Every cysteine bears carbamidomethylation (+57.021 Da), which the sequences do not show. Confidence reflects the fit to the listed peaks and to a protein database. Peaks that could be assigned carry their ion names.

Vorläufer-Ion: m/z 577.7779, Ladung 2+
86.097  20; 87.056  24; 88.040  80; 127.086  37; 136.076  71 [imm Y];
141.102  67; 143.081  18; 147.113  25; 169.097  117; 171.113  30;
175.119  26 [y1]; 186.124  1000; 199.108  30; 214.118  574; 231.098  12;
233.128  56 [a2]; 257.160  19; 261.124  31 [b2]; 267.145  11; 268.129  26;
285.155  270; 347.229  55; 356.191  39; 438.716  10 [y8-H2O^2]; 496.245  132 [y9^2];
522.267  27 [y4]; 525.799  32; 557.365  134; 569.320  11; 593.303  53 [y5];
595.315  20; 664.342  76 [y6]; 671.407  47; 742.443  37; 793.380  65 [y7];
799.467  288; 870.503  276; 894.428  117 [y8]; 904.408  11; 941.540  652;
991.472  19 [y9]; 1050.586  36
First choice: YPTEAAAFER, fairly high
Chemical formula: C52H75N13O17 | Calculated mass: 1153.5404 Da | Bond coverage: 7 of 9 | From protein: Transketolase (tktA, P73282) | Taxon: Synechocystis sp. | Neutral mass: 1153.541 Da | Stretches of unproven order: A7-E9

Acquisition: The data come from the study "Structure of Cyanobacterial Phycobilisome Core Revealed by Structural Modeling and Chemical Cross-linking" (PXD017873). The sample originates from Synechocystis sp. PCC 6803 substr. GT-S. Experimental condition: treatment: BS3 chemical cross-linking. The protein sample was treated with trypsin for digestion. Instrument | Q Exactive HF.